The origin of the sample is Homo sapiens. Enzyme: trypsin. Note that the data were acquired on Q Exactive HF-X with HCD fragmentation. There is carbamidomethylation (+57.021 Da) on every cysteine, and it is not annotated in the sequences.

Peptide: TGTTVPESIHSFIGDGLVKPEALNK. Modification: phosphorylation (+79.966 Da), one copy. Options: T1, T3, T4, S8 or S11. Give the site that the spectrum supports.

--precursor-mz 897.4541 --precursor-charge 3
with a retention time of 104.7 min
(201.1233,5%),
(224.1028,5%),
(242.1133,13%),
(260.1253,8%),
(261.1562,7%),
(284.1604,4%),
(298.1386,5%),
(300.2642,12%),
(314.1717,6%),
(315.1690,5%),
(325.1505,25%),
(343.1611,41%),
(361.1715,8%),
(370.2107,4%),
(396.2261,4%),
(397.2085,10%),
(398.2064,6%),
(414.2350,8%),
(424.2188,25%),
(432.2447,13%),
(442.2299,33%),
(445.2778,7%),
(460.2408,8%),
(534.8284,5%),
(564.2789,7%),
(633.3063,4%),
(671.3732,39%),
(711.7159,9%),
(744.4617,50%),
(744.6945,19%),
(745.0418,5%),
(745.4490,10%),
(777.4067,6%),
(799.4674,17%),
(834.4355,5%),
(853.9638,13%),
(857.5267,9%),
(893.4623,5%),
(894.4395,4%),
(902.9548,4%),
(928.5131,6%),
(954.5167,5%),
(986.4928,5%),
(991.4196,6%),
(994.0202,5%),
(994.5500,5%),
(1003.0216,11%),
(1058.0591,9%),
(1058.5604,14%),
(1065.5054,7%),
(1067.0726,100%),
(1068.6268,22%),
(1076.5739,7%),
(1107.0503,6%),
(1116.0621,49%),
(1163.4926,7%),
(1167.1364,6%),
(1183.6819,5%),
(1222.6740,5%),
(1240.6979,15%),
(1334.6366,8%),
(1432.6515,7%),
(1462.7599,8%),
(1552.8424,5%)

Ion evidence (y15++ at 834.4355 and y16++ at 902.9548) fits S11, not S8. b4 at 361.1715, y18++ at 1003.0216 and y20++ at 1116.0621 can be explained by S11 but not by T4. Agreement with b4 at 361.1715, y18++ at 1003.0216 and y20++ at 1116.0621 is found for S11 but not for T3. S11 is the modified position, so the peptide reads TGTTVPESIHS[Phospho]FIGDGLVKPEALNK.

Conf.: confident, 99%
Annotation: 1067.0726 (y20-H3PO4++), 1116.0621 (y20++), 343.1611 (b4-H2O), 671.3732 (y6), 442.2299 (b5-H2O), 1068.6268 (y10), 799.4674 (y7), 1240.6979 (y12), 432.2447 (a5), 853.9638 (y16-H3PO4++), 242.1133 (b3-H2O), 1003.0216 (y18++), 361.1715 (b4), 260.1253 (b3), 460.2408 (b5), 261.1562 (y2), 1432.6515 (b13-H2O), 445.2778 (y4), 564.2789 (int PESIH), 314.1717 (int EAL), 1167.1364 (y22-H3PO4++), 1107.0503 (y20-H2O++), 994.0202 (y18-H2O++), 1222.6740 (y12-H2O), 298.1386 (int PEA), 1183.6819 (y11), 834.4355 (y15++), 201.1233 (int TV), 534.8284 (y10++), 902.9548 (y16++), 894.4395 (y16-NH3++)